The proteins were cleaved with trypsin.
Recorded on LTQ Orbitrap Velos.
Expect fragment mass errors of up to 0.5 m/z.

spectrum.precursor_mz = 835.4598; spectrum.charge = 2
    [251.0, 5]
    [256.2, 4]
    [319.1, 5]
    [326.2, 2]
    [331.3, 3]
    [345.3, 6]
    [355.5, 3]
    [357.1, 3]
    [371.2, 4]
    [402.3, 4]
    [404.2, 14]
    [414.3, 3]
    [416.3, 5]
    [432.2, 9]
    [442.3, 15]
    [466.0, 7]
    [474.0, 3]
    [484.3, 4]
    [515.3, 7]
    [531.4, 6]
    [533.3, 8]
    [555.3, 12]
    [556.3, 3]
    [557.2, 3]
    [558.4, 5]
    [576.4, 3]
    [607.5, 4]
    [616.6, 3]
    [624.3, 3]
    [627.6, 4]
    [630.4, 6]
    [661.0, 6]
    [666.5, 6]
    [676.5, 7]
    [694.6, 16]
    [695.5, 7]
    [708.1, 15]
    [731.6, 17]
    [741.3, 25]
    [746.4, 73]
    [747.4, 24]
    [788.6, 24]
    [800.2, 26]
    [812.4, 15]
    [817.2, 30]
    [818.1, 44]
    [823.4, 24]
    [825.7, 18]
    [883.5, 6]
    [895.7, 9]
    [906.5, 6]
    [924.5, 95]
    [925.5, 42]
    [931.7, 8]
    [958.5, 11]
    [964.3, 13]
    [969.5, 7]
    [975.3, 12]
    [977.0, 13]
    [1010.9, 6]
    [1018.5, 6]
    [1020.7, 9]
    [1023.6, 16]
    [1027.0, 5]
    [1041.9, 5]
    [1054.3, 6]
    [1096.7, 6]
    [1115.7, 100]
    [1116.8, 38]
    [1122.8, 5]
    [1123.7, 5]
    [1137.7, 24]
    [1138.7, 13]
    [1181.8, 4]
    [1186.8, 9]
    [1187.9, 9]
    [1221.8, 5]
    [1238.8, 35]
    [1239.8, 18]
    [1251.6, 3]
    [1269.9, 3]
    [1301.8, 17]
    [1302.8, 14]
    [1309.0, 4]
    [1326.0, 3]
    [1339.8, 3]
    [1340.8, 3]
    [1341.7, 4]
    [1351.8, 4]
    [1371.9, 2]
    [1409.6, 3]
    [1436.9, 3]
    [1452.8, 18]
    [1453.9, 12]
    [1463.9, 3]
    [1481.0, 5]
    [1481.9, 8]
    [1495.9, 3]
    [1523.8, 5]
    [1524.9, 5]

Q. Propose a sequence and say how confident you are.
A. AIAIDAPSSLTDVAGIR
Confidence in the match: very strong, 98%
Not ruled out: -

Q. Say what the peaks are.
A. 256.2 = b_3+; 345.3 = y_3+; 416.3 = y_4+; 484.3 = b_5+; 515.3 = y_5+; 555.3 = b_6+; 556.3 = b_6+ 13C; 624.3 = a_7+; 630.4 = y_6+; 708.1 = y_14++; 731.6 = y_7+; 800.2 = y_16++; 931.7 = y_9+; 1115.7 = y_11+; 1116.8 = y_11+ 13C; 1137.7 = b_12-H2O+; 1138.7 = b_12-H2O+ 13C; 1186.8 = y_12+; 1301.8 = y_13+; 1302.8 = y_13+ 13C; 1326.0 = b_14+; 1495.9 = b_16+

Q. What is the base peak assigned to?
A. m/z 1115.7 is assigned as y_11+, that is, the last 11 residues (PSSLTDVAGIR), charge 1+.

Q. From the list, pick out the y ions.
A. y3, y4, y5, y6, y7, y9, y11, y12, y13, y14 and y16.

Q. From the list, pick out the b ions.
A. b3, b5, b6, b14 and b16.